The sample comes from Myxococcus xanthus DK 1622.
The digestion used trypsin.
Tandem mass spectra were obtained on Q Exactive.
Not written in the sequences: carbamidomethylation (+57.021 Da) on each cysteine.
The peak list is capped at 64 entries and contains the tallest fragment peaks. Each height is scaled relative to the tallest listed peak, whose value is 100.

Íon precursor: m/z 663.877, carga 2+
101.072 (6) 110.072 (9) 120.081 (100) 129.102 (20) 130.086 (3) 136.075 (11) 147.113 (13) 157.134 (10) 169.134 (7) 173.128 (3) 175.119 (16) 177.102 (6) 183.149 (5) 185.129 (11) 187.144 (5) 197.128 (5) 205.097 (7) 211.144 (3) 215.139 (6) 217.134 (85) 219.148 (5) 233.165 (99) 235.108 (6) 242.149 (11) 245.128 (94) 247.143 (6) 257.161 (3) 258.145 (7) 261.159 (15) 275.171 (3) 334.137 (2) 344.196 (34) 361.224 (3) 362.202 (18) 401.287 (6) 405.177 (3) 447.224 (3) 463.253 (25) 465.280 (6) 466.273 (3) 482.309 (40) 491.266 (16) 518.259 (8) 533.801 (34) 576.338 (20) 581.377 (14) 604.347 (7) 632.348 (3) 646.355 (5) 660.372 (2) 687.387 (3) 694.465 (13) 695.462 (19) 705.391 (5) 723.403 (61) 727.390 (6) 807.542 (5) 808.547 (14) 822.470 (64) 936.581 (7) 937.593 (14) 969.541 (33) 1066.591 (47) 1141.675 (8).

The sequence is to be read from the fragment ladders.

Precursor: m/z 663.877; charge: 2+; neutral mass: 1325.739 Da.

y ions in order from the C-terminus, measured from water plus a proton (19.018):
y1 147.113: +128.095 = K
y2 275.171: +128.058 = Q
y3 362.202: +87.031 = S
y4 463.253: +101.051 = T
y5 576.338: +113.085 = L/I
y6 723.403: +147.065 = F
y7 822.470: +99.067 = V
y8 969.541: +147.071 = F
y9 1066.591: +97.050 = P
From the last y ion to the whole peptide (MH+): 260.16 = a gap that may be F + L/I (this step gives no order)

With a proton (1.007) as the starting point, the b ladder from the N-terminus reads:
b2 261.159: +260.152 = a gap that may be F + L/I (this step gives no order)
b? 604.347: +343.188 = residues left unassigned

Result: [260.152 Da]PFVFLTSQK, incomplete where a mass is shown. Each L may be isoleucine.

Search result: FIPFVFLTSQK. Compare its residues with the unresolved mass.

FI weighs 260.152, for the gap of 260.152.
The whole peptide comes to 1325.738 Da, against 1325.739 measured.

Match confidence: high
Peak identities: y1 +K = 147.113 | y2 +Q = 275.171 | y3 +S = 362.202 | y4 +T = 463.253 | y5 +L = 576.338 | y6 +F = 723.403 | y7 +V = 822.470 | y8 +F = 969.541 | y9 +P = 1066.591 | y9^2 = 533.801 | b2 +FI = 261.159 | b5 +PFV = 604.347 | y1-H2O = 129.102 | y1-NH3 = 130.086 | y2-H2O = 257.161 | y2-NH3 = 258.145 | y3-H2O = 344.196 | y6-H2O = 705.391 | a2 = 233.165 | internal IP-CO = 183.149 | internal LT-CO = 187.144 | internal LT-H2O = 197.128 | internal IP = 211.144 | internal LT = 215.139 | internal PF-CO = 217.134 | internal FV-CO = 219.148 | internal PF = 245.128 | internal FV = 247.143 | internal PFVF = 491.266 | imm(Q) = 101.072 | imm(F) = 120.081
Another precursor seems to contribute: LAGFEILVPPLR [z=2] - y1 = 175.119 | b2 = 185.129 | b3 = 242.149 | y4 = 482.309 | b5 = 518.259 | y5 = 581.377 | y6 = 694.465 | y7 = 807.542 | y8 = 936.581